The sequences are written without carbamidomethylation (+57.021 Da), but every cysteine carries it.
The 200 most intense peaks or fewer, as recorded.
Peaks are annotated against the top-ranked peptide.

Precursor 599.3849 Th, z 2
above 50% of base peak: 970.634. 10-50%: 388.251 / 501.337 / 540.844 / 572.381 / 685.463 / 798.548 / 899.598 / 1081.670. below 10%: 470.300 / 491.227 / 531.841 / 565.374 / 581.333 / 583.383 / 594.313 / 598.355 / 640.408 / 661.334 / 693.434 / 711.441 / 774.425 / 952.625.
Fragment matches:
| m/z | ion |
|---|---|
| 388.25 | y4 |
| 501.34 | y5 +L |
| 572.38 | y6 +A |
| 685.46 | y7 +L |
| 798.55 | y8 +L |
| 899.60 | y9 +T |
| 970.63 | y10 +A |
| 952.63 | y10-H2O |
| 1081.67 | y11-NH3 |
| 540.84 | y11-H2O²⁺ |
Ranking:
- VQATLLALAGLK	99%
Modified residues: none
Theoretical neutral mass: 1196.7493 Da
Precursor mass error: +5.0 ppm
Share of listed intensity explained: 84%
Cleavages seen: 7 of 11
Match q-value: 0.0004
Neutral mass: 1196.755 Da
Order not fixed by the main ion series: V1-Q2, A9-K12

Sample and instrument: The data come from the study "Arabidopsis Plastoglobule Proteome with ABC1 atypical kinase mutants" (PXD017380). The specimen is from Arabidopsis thaliana. Thylakoids pelleted from leaf homogenate; plastoglobules released by sonication and floated on sucrose, lyophilized; SDS-PAGE, lanes cut into 7 or 9 slices, in-gel trypsin digestion; label-free nano-LC-MS/MS on Q Exactive. Recorded for this sample: strain: Col-0; time: 2.5 weeks growth; medium: soil, 16 hour photoperiod. The proteins underwent trypsin digestion. The experiment used Q Exactive as its mass spectrometer.